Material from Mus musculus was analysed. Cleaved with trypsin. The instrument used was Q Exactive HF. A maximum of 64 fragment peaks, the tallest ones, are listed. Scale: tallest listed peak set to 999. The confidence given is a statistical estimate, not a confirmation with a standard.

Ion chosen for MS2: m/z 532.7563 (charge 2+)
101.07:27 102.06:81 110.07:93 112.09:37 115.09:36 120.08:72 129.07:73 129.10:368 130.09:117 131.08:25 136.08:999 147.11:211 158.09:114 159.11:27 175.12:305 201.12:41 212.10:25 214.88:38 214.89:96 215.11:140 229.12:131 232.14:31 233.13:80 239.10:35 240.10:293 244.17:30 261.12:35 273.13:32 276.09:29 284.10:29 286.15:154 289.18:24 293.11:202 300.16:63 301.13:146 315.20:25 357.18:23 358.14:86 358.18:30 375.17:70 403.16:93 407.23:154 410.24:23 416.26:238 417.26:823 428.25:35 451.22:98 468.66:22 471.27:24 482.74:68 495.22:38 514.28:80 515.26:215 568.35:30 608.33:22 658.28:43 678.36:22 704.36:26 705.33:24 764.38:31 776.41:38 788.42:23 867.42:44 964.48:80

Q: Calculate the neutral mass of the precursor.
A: 1063.498 Da, the result of (m/z minus 1.00728) times 2.

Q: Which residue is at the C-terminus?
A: Lysine, i.e. K.

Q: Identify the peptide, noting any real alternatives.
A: YHELDPYK
Est. probability: 0.90

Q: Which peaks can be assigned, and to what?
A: imm(E) = 102.06, imm(H) = 110.07, y1-18 = 129.10, y1-17 = 130.09, imm(Y) = 136.08, y1 = 147.11, a2 = 273.13, b2 = 301.13, y3 = 407.23, y7^2 = 451.22, int(HELD) = 495.22, b5 = 658.28, y6 = 764.38

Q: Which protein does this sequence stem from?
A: Box C/D snoRNA protein 1 (Znhit6, Q3UFB2), residues 408 to 415.

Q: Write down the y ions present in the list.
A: y1, y3, y6 and y7.

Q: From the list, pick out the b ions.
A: b2 and b5.